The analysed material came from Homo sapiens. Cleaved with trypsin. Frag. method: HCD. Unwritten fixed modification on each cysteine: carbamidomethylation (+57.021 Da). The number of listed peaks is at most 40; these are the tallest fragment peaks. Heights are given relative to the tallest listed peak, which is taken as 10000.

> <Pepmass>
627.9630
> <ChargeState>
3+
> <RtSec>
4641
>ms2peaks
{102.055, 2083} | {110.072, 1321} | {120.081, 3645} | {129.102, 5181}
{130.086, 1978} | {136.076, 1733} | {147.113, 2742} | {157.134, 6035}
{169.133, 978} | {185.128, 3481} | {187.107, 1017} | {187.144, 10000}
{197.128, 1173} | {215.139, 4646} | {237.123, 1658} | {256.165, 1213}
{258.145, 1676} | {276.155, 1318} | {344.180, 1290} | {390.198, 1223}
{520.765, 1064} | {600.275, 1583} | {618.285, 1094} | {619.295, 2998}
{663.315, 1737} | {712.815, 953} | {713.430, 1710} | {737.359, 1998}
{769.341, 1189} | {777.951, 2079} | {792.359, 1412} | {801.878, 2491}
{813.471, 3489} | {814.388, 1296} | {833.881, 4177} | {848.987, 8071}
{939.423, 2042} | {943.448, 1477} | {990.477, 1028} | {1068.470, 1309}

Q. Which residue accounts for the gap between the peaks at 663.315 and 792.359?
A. Delta = 129.044; match: glutamate (E) (residue mass 129.043).

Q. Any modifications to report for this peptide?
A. No reportable modification.

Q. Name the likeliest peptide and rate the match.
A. EASRSSPVEFECINEK - high, 90%

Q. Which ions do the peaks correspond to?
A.
y1: 147.11
y2: 276.16
y3: 390.20
y5: 663.32
y6: 792.36
y7: 939.42
y8: 1068.47
b6: 618.29
b9: 943.45
y1-H2O: 129.10
y1-NH3: 130.09
y2-H2O: 258.15
b6-H2O: 600.28
a1: 102.06
Imm-F: 120.08

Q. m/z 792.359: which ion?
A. The ion at m/z 792.359 is y6, corresponding to the last 6 residues (ECINEK), charge 1+.

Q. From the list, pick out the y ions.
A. y1, y2, y3, y5, y6, y7 and y8.